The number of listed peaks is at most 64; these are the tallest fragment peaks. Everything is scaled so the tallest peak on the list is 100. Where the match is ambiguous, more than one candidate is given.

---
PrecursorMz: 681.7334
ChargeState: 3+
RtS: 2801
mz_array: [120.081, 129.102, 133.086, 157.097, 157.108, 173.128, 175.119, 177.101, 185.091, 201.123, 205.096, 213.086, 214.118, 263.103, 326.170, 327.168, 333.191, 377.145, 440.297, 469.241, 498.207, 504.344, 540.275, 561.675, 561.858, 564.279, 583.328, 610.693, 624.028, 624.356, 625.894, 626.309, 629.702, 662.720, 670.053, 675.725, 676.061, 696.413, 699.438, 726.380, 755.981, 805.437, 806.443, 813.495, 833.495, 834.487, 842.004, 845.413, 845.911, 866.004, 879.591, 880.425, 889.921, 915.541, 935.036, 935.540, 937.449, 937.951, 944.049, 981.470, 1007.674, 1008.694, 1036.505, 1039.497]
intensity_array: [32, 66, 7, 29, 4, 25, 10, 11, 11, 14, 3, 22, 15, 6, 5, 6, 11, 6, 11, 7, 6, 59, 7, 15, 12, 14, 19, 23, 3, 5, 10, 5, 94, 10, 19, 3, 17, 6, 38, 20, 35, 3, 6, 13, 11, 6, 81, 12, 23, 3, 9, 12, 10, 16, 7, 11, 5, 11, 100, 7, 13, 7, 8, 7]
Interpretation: GVGFGDIFKDKPIKLRPR (0.99)
Chemical formula: C95H155N27O23
Monoisotopic mass: 2042.1789 Da
Explained intensity: 68%
Cleavages seen: 11 of 17
Protein: SH3 domain-containing kinase-binding protein 1 (SH3KBP1, Q96B97)
Position in protein: 212-229
Protein's organism: Homo sapiens
Observed mass: 2042.178 Da
Order not shown by the fragments: F8-K9, P12-P17
Fragment matches:
| m/z | ion |
|---|---|
| 175.119 | y1 |
| 879.591 | y7 |
| 440.297 | y7(2+) |
| 1007.674 | y8 |
| 504.344 | y8(2+) |
| 561.858 | y9(2+) |
| 699.438 | y11(2+) |
| 755.981 | y12(2+) |
| 813.495 | y13(2+) |
| 842.004 | y14(2+) |
| 915.541 | y15(2+) |
| 610.693 | y15(3+) |
| 944.049 | y16(2+) |
| 629.702 | y16(3+) |
| 662.720 | y17(3+) |
| 157.097 | b2 |
| 214.118 | b3 |
| 1036.505 | b10 |
| 935.036 | b17(2+) |
| 157.108 | y1-H2O |
| 833.495 | y14-NH3(2+) |
| 935.540 | y16-NH3(2+) |
| 129.102 | a2 |
| 675.725 | precursor-H2O(3+) |
| 676.061 | precursor-NH3(3+) |
| 177.101 | int GF-CO |
| 205.096 | int GF |
| 377.145 | int GFGD |
| 120.081 | imm. F |

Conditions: Sampled organism(s): Homo sapiens. Digestion enzyme: trypsin. Precursors were fragmented using HCD.